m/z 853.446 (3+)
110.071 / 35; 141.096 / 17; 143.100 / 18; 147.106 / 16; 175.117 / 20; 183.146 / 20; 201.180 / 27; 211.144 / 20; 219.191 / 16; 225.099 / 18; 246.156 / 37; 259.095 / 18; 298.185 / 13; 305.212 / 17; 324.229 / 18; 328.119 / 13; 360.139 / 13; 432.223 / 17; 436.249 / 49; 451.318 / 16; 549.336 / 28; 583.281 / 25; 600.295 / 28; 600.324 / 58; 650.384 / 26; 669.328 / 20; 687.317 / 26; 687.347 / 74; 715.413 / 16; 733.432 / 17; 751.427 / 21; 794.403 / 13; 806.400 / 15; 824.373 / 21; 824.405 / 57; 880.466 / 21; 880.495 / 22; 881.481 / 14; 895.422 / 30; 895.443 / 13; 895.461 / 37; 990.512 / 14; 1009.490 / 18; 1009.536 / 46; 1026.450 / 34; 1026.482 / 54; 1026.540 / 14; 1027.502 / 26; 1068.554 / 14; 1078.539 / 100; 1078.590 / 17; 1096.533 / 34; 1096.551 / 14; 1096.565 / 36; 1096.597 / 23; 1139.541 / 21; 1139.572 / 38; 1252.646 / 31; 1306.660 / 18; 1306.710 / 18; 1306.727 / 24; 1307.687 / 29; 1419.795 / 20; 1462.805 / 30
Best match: [+304.2054]-MLTTEESPLLLMAHSPAGEAR - confident, 99%
Mods: an iTRAQ 8-plex tag on the N-terminus | Formula: C103[13C]7H184N29[15N]O35S2 | Monoisotopic mass: 2557.3187 Da | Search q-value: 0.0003 | Measured neutral mass: 2557.316 Da | Order not fixed by the main ion series: P8-L9, S15-A17, G18-E19
Labelled peaks: [(175.117, "y1"), (246.156, "y2"), (432.223, "y4"), (687.347, "y7"), (824.405, "y8"), (895.443, "y9"), (1026.482, "y10"), (1139.572, "y11"), (1252.646, "y12"), (1462.805, "y14"), (436.249, "b1"), (549.336, "b2"), (650.384, "b3"), (751.427, "b4"), (880.466, "b5"), (1009.536, "b6"), (1096.551, "b7"), (1306.710, "b9"), (1419.795, "b10"), (583.281, "y6-NH3"), (669.328, "y7-H2O"), (806.400, "y8-H2O"), (733.432, "b4-H2O"), (1078.539, "b7-H2O"), (1068.554, "a7"), (211.144, "internal-PL"), (225.099, "internal-HS"), (259.095, "internal-EE"), (324.229, "internal-PLL"), (360.139, "internal-TEE"), (110.071, "immonium H"), (305.212, "tag ion")]

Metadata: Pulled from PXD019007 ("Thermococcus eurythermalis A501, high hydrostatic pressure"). The sample derives from Thermococcus eurythermalis. Experimental condition: strain: A501; material: cells; medium: Thermococcales rich medium; genome: CP008887-CP008888. Proteins were digested with trypsin. Measurements were performed with TripleTOF 5600 as the instrument.